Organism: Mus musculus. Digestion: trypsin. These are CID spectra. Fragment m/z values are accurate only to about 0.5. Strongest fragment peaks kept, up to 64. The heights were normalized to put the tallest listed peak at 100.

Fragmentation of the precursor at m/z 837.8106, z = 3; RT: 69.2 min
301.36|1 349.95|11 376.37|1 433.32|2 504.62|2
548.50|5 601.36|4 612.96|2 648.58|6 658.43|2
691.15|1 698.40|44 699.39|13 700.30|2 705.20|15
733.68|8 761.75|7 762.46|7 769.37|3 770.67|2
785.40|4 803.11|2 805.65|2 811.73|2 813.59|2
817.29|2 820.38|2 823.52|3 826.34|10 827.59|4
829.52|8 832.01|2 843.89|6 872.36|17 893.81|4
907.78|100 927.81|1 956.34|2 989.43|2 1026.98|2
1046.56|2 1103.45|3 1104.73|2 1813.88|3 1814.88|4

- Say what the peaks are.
  y5++ 349.95, b7++ 548.50, y4 601.36, b9++ 648.58, b2 658.43, y5 698.40, y5 isotope 699.39, b10++ 705.20, b11++ 733.68, b12++ 761.75, y6 769.37, y7 826.34, prec-H2O+++ 832.01, b13++ 843.89, b14++ 872.36, b15++ 907.78, b16++ 956.34, y8 989.43, y9 1046.56, y10 1103.45, b15 1813.88, b15 isotope 1814.88

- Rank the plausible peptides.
  [TMT6plex]-K[TMT6plex]APPAGDEALGGYGAPPAGK[TMT6plex]
Certainty: firm

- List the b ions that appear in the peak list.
  b2, b7, b9, b10, b11, b12, b13, b14, b15 and b16.

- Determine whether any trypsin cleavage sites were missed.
  The missed-cleavage count is 1, with no cut after K1.

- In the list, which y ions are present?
  y4, y5, y6, y7, y8, y9 and y10.

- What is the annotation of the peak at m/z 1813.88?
  You are looking at b15 at m/z 1813.88, which corresponds to the first 15 residues (KAPPAGDEALGGYGA), charge 1+.